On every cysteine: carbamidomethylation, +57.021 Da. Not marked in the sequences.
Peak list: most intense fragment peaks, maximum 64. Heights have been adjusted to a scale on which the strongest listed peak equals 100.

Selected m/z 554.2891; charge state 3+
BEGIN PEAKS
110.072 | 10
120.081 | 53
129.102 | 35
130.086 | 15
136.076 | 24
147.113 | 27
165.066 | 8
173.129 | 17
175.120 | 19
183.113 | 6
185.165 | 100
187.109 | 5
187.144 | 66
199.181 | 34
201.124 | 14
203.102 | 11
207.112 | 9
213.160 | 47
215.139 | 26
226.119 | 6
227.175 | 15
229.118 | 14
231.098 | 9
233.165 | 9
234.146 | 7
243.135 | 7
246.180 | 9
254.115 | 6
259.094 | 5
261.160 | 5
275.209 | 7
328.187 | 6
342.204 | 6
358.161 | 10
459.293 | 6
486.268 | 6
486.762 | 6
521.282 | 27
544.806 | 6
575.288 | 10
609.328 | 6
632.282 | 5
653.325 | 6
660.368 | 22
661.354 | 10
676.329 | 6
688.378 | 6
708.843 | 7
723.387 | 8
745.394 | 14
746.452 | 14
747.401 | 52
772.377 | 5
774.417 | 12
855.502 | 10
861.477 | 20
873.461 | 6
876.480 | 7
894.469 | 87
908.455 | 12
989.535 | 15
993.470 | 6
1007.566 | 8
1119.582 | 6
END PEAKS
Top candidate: LLEGEDAH[Oxidation]LTQYKK - unlikely
Observed mass: 1659.845 Da
Annotation:
BEGIN PEAKS
110.072 | 10 imm. H
120.081 | 53 ?
129.102 | 35 y1-18
130.086 | 15 y1-17
136.076 | 24 imm. Y
147.113 | 27 y1
165.066 | 8 ?
173.129 | 17 ?
175.120 | 19 ?
183.113 | 6 ?
185.165 | 100 ?
187.109 | 5 ?
187.144 | 66 ?
199.181 | 34 a2
201.124 | 14 ?
203.102 | 11 ?
207.112 | 9 ?
213.160 | 47 ?
215.139 | 26 ?
226.119 | 6 ?
227.175 | 15 b2
229.118 | 14 ?
231.098 | 9 ?
233.165 | 9 ?
234.146 | 7 ?
243.135 | 7 ?
246.180 | 9 ?
254.115 | 6 ?
259.094 | 5 ?
261.160 | 5 ?
275.209 | 7 y2
328.187 | 6 ?
342.204 | 6 ?
358.161 | 10 ?
459.293 | 6 ?
486.268 | 6 ?
486.762 | 6 ?
521.282 | 27 ?
544.806 | 6 ?
575.288 | 10 ?
609.328 | 6 ?
632.282 | 5 ?
653.325 | 6 y11^2+
660.368 | 22 ?
661.354 | 10 ?
676.329 | 6 ?
688.378 | 6 ?
708.843 | 7 y12-18^2+
723.387 | 8 ?
745.394 | 14 ?
746.452 | 14 ?
747.401 | 52 ?
772.377 | 5 ?
774.417 | 12 ?
855.502 | 10 ?
861.477 | 20 ?
873.461 | 6 ?
876.480 | 7 ?
894.469 | 87 ?
908.455 | 12 ?
989.535 | 15 ?
993.470 | 6 ?
1007.566 | 8 ?
1119.582 | 6 y9
END PEAKS

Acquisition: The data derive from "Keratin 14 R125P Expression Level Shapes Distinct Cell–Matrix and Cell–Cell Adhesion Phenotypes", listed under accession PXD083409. The sample was taken from Homo sapiens. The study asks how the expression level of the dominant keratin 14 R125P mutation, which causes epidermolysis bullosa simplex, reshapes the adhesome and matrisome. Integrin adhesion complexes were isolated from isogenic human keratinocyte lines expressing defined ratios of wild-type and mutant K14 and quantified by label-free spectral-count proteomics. The sample: material: integrin adhesion complexes from keratinocytes; time: 72 h culture; extract: DTBP-crosslinked integrin adhesion complex isolation, in-gel trypsin digestion. Protein cleavage by trypsin. Source instrument: Q Exactive HF.